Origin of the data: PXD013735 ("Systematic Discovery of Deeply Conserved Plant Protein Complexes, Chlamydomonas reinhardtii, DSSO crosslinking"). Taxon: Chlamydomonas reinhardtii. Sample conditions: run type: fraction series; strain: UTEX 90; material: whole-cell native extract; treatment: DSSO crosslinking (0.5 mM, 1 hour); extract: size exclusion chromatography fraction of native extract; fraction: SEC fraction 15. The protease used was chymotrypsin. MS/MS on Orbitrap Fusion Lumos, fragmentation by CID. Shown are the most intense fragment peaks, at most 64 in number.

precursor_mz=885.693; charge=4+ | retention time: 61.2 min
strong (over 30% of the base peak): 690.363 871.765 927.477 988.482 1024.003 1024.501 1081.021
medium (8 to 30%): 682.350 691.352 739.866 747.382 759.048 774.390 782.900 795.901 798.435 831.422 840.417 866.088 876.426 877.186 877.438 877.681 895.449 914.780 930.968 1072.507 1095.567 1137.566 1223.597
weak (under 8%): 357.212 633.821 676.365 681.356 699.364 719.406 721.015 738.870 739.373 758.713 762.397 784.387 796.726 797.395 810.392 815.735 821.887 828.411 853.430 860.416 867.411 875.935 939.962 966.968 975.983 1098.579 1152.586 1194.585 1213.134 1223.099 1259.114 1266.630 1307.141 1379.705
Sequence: VKLENDVEPAGNLNADAQATNLQEAERQRQAF, good
Molecular formula: C148H239N47O54; Calculated monoisotopic mass: 3538.7401 Da; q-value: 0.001; Protein match: Uncharacterized protein (CHLRE_16g666550v5, A8JF62); Residues: 57-88; Taxon: Chlamydomonas reinhardtii; Observed mass: 3538.743 Da; Order not shown by the fragments: V1-D6, P9-A10, T20-F32
What each peak is:
- y19^2, 1081.02
- y18^2+i, 1024.50
- b8, 927.48
- y24^3, 871.77
- y17^2, 988.48
- y18^2, 1024.00
- b13^2, 690.36
- y15^2, 895.45
- y16^2, 930.97
- y14^2, 831.42
- b15^2, 782.90
- y13^2, 795.90
- b7, 798.44
- y22^2+i, 1223.60
- b16^2, 840.42
- b14^2, 747.38
- y19-17^2, 1072.51
- y20^2, 1137.57
- b10, 1095.57
- b15-17^2, 774.39
- y20^3+i, 759.05
- y25^3, 914.78
- b12, 1266.63
- b6, 699.36
- y22^2, 1223.10
- b12^2, 633.82
- b11, 1152.59
- b17-17^2, 867.41
- b17^2, 875.94
- y21^2, 1194.59
- b14-17^2+i, 739.37
- b14-17^2, 738.87
- y19^3, 721.02
- y20^3, 758.71
- b13, 1379.71
- y22^3, 815.74
- b18^2, 939.96
- y21^3, 796.73
- y24^2, 1307.14
- b6-18, 681.36
- b24-18^2, 1259.11
- b19-17^2, 966.97